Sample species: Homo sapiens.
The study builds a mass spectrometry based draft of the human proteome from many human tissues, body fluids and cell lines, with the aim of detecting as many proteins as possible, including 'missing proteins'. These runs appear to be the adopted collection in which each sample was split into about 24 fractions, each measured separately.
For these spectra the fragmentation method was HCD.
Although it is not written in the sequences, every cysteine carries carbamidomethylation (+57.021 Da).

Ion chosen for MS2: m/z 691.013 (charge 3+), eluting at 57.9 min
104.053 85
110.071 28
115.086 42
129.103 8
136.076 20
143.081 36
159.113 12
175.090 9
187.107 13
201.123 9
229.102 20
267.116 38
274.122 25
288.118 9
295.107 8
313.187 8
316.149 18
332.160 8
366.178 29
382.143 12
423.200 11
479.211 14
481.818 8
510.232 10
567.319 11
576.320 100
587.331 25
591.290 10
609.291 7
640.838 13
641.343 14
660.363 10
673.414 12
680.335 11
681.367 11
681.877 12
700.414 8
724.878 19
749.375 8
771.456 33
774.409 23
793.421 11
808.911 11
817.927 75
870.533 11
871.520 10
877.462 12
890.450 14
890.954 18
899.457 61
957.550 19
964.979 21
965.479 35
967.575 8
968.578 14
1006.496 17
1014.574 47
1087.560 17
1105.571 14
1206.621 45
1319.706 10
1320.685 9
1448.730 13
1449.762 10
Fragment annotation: 877.462 (y8); 1006.496 (y9); 1105.571 (y10); 1206.621 (y11); 1319.706 (y12); 724.878 (y13^2); 774.409 (y14^2); 817.927 (y15^2); 899.457 (y16^2); 964.979 (y17^2); 143.081 (b2); 274.122 (b3); 288.118 (y3-H2O); 366.178 (y7-H2O^2); 1087.560 (y10-H2O); 890.450 (y16-H2O^2); 890.954 (y16-NH3^2); 115.086 (a2); 159.113 (internal SV-CO); 187.107 (internal SV); 201.123 (internal TV); 316.149 (internal SVE); 382.143 (internal MYS); 479.211 (internal YSVE); 104.053 (immonium M); 136.076 (immonium Y); 965.479 (y17^2+i)
Call: AAMYSVEITVEKDKVTGET
Match probability: 0.99
Lower-ranked matches: none close
Mods: none
Elemental formula: C89H147N21O33S
Theoretical neutral mass: 2070.0191 Da